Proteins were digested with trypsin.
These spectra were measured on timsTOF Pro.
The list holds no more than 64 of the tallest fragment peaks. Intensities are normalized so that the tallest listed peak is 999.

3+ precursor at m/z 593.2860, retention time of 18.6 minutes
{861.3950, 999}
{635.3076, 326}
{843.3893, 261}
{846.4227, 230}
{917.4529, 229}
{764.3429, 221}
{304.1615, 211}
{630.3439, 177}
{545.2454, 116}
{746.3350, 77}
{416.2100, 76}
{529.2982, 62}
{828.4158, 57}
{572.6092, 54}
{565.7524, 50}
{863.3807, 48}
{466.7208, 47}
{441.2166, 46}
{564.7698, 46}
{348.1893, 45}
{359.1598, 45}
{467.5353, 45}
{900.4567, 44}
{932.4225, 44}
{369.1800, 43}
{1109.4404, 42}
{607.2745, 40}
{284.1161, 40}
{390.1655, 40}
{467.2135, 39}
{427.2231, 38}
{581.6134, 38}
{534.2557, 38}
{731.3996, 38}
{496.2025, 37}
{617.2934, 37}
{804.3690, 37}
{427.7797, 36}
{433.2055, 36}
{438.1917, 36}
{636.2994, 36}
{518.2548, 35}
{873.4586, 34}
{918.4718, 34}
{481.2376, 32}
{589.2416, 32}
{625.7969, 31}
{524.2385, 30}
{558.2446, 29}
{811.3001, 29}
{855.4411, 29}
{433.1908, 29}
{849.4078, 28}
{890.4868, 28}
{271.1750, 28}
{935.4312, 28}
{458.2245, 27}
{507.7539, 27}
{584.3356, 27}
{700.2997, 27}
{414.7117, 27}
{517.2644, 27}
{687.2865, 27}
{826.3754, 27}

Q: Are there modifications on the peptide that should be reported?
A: No, none to report.

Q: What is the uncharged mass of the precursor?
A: The m/z less the proton mass (1.00728), all multiplied by 3, is 1776.836 Da.

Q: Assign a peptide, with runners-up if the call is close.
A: AKTDITTDAPETTEER
How sure: confident, 99%
Lower-ranked matches: none in contention

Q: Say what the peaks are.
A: 304.1615 y2, 433.2055 y3, 534.2557 y4, 635.3076 y5, 764.3429 y6, 861.3950 y7, 932.4225 y8, 466.7208 y8++, 524.2385 y9++, 416.2100 b4, 529.2982 b5, 630.3439 b6, 731.3996 b7, 846.4227 b8, 917.4529 b9, 507.7539 b10++, 617.2934 y5-H2O, 746.3350 y6-H2O, 843.3893 y7-H2O, 565.7524 y10-H2O++, 828.4158 b8-H2O, 414.7117 b8-H2O++, 558.2446 int(PETTE), 687.2865 int(PETTEE)

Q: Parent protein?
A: DUF4270 domain-containing protein (SAMN05444388_10815, A0A1M5R535), residues 286 to 301.

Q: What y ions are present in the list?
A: y2, y3, y4, y5, y6, y7, y8 and y9.

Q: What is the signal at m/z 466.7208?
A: The peak at m/z 466.7208 comes from y8++, that is, the last 8 residues (APETTEER), charge 2+.

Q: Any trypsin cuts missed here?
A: Missed cleavages: 1; C-terminal to K2.